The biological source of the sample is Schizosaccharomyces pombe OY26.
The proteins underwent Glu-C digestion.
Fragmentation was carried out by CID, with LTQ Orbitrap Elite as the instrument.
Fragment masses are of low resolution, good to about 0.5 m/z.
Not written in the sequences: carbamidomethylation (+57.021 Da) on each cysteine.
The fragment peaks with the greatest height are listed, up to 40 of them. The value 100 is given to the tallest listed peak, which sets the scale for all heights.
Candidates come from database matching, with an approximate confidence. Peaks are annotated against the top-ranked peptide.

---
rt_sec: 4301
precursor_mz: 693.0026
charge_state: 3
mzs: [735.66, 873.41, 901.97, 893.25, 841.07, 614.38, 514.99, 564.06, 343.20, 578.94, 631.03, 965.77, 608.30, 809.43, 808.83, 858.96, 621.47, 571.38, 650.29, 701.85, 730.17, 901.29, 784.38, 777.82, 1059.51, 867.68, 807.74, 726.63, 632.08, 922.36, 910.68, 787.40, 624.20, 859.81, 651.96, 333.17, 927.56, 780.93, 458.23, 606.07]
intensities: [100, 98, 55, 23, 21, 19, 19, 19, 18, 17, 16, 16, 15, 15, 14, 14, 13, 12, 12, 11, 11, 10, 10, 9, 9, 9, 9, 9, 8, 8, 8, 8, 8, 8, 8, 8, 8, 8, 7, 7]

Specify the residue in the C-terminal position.
Glutamate, E.

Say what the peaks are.
  333.17 y3
  514.99 b9++
  571.38 b5 or b10++
  578.94 y15+++
  608.30 y5
  651.96 y11-H2O++
  735.66 b13++
  808.83 b14++
  867.68 y15++
  873.41 b15++
  901.29 b16++
  965.77 b17++

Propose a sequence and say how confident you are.
* VEDARDARDIVNDFQGKE, secure

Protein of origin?
Pre-mRNA-splicing factor srp2 (srp2, P78814), residues 44 to 61.